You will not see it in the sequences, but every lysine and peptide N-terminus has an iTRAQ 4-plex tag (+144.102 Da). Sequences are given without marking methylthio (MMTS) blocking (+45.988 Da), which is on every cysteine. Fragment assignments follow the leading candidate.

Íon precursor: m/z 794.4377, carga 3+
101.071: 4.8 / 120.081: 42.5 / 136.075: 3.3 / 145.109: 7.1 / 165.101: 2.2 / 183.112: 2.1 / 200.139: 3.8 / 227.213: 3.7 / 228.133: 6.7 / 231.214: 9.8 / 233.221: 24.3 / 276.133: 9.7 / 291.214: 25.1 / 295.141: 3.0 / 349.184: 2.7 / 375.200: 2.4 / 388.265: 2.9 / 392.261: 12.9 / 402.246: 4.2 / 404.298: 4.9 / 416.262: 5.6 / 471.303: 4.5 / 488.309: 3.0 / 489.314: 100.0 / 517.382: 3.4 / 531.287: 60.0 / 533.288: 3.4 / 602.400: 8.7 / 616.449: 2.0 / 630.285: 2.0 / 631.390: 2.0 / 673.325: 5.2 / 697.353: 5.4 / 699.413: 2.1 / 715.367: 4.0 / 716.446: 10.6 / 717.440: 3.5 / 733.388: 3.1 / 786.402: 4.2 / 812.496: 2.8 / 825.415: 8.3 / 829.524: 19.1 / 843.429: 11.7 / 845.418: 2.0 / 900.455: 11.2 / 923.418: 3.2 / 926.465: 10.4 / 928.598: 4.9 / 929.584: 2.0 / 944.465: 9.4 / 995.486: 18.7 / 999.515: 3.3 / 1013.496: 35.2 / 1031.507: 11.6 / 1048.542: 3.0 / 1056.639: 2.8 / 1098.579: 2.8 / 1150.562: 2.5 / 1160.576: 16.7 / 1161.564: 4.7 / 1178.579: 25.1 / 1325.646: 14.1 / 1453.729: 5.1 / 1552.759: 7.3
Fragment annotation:
  291.214 y1+
  392.261 y2+
  489.314 y3+
  602.400 y4+
  716.446 y5+
  829.524 y6+
  928.598 y7+
  1056.639 y8+
  416.262 b3+
  531.287 b4+
  715.367 b6+
  843.429 b7+
  944.465 b8+
  1031.507 b9+
  1178.579 b10+
  1325.646 b11+
  1552.759 b13+
  471.303 y3-H2O+
  699.413 y5-NH3+
  812.496 y6-NH3+
  697.353 b6-H2O+
  825.415 b7-H2O+
  926.465 b8-H2O+
  1013.496 b9-H2O+
  1160.576 b10-H2O+
  1161.564 b10-NH3+
  388.265 a3+
  200.139 int. QV-CO
  228.133 int. QV
  276.133 int. FQ
  295.141 int. FF
  375.200 int. FQV
  101.071 Imm-Q
  120.081 Imm-F
  145.109 tag ion
Putative peptide: TGLDPSQTSFFQVLNIPTK - confident
Mods: only the fixed ones
Precursor error: +1.3 ppm
Intensity explained: 78%
Cleavages seen: 15 of 18
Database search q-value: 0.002
Precursor neutral mass: 2380.291 Da
Termini: one end was not made by the enzyme

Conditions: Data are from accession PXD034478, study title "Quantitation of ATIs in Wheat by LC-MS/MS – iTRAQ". The study covers Triticum aestivum and Triticum turgidum subsp. durum. Flour extracted with 50% 1-propanol/Tris/DTT (total extractable protein), acetone precipitation, trypsin digestion, iTRAQ 4-plex labelling, high-pH RP fractionation into 12 fractions, nanoLC on PepMap C18 with Q Exactive HF DDA. The sample: material: wholemeal flour (grain); extract: total extractable protein (50% 1-propanol, Tris-HCl, DTT), tryptic peptides; itraq mix: control cultivar (114, 116) and ATI-silenced line (115, 117). Cleaved with trypsin. The instrument was Q Exactive HF.